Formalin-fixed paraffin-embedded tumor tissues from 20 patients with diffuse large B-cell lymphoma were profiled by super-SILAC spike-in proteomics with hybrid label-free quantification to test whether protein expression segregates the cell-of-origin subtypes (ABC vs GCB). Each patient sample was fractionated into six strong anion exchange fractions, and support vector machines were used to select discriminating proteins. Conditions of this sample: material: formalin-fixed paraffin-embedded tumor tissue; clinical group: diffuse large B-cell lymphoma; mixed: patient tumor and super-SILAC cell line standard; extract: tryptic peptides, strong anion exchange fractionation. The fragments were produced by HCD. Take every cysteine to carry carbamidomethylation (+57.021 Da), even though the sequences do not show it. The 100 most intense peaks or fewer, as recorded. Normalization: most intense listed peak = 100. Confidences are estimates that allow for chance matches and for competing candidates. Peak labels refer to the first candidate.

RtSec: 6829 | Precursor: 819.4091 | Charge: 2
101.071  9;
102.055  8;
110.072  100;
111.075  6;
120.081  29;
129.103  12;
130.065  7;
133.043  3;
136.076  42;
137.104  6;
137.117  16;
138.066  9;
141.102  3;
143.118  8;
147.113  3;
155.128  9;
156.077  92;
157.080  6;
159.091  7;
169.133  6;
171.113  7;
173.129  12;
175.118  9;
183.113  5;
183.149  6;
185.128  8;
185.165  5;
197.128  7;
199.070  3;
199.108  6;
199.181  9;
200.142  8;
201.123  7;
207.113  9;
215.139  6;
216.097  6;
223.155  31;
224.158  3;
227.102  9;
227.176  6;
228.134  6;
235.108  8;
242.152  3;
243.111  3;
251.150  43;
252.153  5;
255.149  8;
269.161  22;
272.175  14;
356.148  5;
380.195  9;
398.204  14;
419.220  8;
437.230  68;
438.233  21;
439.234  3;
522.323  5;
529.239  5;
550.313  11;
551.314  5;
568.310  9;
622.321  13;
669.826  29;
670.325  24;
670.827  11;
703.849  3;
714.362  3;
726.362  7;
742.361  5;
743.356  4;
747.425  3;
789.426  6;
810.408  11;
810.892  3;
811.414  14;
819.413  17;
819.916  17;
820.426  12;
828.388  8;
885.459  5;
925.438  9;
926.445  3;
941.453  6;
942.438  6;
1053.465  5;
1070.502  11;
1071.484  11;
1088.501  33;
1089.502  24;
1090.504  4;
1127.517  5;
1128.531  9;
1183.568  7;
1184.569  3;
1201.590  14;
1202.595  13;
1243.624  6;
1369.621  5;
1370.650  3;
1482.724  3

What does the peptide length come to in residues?
Residue count: 13.

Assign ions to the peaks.
m/z 156.077: y_1 +H
m/z 269.161: y_2 +L
m/z 398.204: y_3 +E
m/z 568.310: y_5 +GI
m/z 810.408: y_7 +NQ
m/z 925.438: y_8 +D
m/z 1088.501: y_9 +Y
m/z 1201.590: y_10 +I
m/z 669.826: y_11²⁺ +H
m/z 726.362: y_12²⁺ +L
m/z 437.230: b_3 +WLH
m/z 550.313: b_4 +I
m/z 942.438: b_7 +YDN
m/z 1070.502: b_8 +Q
m/z 1127.517: b_9 +G
m/z 1482.724: b_12 +IEL
m/z 138.066: y_1-H2O
m/z 251.150: y_2-H2O
m/z 380.195: y_3-H2O
m/z 1071.484: y_9-NH3
m/z 1183.568: y_10-H2O
m/z 419.220: b_3-H2O
m/z 1053.465: b_8-NH3
m/z 272.175: a_2
m/z 810.892: precursor-NH3²⁺
m/z 143.118: int GI-CO
m/z 171.113: int GI
m/z 243.111: int NQ
m/z 529.239: int HIYD
m/z 101.071: immonium Q
m/z 102.055: immonium E
m/z 110.072: immonium H
m/z 136.076: immonium Y
m/z 159.091: immonium W
m/z 111.075: immonium H 13C
m/z 157.080: y_1 13C
m/z 252.153: y_2-H2O 13C
m/z 438.233: b_3 13C
m/z 439.234: b_3 13C2
m/z 551.314: b_4 13C
m/z 670.325: y_11²⁺ 13C
m/z 670.827: y_11²⁺ 13C2
m/z 926.445: y_8 13C
m/z 1089.502: y_9 13C
m/z 1090.504: y_9 13C2
m/z 1184.569: y_10-H2O 13C
m/z 1202.595: y_10 13C

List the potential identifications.
WLHIYDNQGIELH
Estimated confidence: 99%